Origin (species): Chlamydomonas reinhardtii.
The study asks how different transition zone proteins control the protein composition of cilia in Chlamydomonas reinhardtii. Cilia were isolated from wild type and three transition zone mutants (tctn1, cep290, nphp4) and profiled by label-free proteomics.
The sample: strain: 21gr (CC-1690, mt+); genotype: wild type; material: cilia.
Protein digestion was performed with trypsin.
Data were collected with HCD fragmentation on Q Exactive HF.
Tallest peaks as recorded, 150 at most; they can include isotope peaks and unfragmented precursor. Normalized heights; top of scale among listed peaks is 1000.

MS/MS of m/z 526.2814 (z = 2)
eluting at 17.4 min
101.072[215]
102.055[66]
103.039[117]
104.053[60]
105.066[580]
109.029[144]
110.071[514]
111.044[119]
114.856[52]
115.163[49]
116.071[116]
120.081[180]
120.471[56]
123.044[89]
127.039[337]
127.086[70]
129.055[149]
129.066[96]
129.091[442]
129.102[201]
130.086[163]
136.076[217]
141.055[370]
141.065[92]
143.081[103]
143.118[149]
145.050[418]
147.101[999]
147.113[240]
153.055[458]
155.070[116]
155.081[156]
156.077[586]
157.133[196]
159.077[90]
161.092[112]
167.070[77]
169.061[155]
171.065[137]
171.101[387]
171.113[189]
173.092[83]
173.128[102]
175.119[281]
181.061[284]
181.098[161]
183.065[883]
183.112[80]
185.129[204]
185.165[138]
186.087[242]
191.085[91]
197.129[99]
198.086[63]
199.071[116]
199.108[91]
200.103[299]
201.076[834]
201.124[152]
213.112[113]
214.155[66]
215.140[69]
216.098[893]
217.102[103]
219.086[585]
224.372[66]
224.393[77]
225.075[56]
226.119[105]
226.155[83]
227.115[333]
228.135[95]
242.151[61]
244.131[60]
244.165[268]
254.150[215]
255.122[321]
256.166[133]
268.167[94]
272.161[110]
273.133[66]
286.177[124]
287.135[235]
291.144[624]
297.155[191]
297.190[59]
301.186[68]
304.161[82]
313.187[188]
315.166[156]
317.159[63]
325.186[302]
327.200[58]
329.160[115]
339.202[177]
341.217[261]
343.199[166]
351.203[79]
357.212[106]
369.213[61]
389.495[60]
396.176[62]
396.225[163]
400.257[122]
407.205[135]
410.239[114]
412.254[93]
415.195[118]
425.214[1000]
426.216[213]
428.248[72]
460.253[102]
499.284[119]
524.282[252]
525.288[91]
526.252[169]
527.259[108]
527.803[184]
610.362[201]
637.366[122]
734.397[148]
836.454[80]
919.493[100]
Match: SQAQIVPTAH, probability 0.99
PTMs: none; Precursor mass error: +2.3 ppm; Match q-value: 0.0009; Organism: Chlamydomonas reinhardtii; Neutral mass: 1050.548 Da; Termini: one end was not made by the enzyme; Stretches of unproven order: S1-Q2, P7-T8
Peak annotations:
101.072	imm(Q)
110.071	imm(H)
156.077	y1
198.086	b2-H2O
199.071	b2-NH3
216.098	b2
217.102	b2 iso1
227.115	y2
287.135	b3
407.205	y4-H2O
415.195	b4
425.214	y4
426.216	y4 iso1
524.282	y5
525.288	y5 iso1
637.366	y6